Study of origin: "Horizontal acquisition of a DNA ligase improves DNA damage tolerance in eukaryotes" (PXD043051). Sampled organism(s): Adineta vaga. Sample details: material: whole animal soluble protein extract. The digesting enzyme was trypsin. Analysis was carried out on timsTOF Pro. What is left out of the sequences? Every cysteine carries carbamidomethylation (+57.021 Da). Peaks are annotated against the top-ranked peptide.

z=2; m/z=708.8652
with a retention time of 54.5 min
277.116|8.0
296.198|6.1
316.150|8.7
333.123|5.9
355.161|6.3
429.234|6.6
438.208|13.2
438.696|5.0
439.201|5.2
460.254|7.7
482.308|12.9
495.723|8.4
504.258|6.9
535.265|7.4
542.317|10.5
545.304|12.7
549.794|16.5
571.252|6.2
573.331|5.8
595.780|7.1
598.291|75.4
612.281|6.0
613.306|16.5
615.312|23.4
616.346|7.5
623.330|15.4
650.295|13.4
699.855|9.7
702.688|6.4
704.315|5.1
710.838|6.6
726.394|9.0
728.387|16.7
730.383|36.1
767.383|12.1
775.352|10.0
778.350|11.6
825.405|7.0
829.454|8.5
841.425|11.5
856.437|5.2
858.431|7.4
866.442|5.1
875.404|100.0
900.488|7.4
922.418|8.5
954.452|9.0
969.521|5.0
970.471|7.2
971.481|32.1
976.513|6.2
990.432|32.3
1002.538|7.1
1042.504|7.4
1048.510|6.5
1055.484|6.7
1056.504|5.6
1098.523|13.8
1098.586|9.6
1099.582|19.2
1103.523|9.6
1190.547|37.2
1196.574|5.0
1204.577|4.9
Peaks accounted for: b(3)-H2O 296.198; internal-SLD 316.150; internal-ISLD 429.234; y(7)++ 438.208; y(8)++ 495.723; y(4) 535.265; b(5) 542.317; y(10)++ 595.780; y(5) 650.295; precursor-H2O++ 699.855; y(6) 778.350; y(7) 875.404; y(8) 990.432; b(9) 1042.504; y(9) 1103.523; y(10) 1190.547
Peptide: IISLDPQDCLSR (near certain)
PTMs: only the fixed ones
Formula: C59H101N17O21S
Monoisotopic mass: 1415.7079 Da
Share of listed intensity explained: 35%
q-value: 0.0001
Precursor neutral mass: 1415.716 Da
Order not fixed by the main ion series: L10-R12